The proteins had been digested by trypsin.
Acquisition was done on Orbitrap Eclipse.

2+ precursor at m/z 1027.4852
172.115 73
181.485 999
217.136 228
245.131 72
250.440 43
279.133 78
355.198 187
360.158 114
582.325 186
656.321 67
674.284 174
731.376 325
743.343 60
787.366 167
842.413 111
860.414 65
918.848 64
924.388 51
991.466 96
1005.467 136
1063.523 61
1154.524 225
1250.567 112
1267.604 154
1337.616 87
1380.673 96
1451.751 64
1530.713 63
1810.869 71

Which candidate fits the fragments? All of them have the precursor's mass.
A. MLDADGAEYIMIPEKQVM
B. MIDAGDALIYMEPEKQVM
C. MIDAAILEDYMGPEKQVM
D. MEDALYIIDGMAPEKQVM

(B)

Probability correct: 99%
Fragment annotation:
- 217.14: a2
- 245.13: b2
- 355.20: internal PEK
- 360.16: b3
- 582.33: internal PEKQV
- 674.28: b7
- 731.38: y6
- 787.37: b8
- 842.41: y7-H2O
- 860.41: y7
- 991.47: y8
- 1063.52: b10
- 1154.52: y9
- 1250.57: y10-NH3
- 1267.60: y10
- 1380.67: y11
- 1451.75: y12